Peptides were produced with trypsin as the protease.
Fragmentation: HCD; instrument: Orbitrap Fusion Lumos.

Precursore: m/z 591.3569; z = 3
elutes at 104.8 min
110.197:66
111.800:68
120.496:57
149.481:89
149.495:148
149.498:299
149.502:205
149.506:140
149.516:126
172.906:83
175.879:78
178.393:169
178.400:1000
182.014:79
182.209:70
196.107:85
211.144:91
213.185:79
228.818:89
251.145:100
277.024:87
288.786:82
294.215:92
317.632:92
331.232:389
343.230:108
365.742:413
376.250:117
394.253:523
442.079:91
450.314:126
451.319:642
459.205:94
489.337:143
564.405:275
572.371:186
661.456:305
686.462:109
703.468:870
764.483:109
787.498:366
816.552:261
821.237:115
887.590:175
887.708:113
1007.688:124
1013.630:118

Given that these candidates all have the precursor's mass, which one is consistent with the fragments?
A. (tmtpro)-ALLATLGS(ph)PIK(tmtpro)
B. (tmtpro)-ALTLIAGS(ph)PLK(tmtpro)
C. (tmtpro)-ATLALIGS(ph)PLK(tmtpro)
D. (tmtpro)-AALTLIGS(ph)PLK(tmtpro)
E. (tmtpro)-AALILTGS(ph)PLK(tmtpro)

Answer: B
The b and y ion matches total 7 for A, 9 for B, 6 for C, 6 for D and 6 for E.

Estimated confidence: 99%
Fragment annotation: y1 (451.319) | y2 (564.405) | y3 (661.456) | y3++ (331.232) | b1 (376.250) | b2 (489.337) | b4 (703.468) | b5 (816.552) | b6 (887.590) | y4-H3PO4++ (365.742) | y5-H3PO4 (787.498) | y5-H3PO4++ (394.253) | b3-H2O (572.371) | b8-H3PO4 (1013.630) | internal-PL (211.144)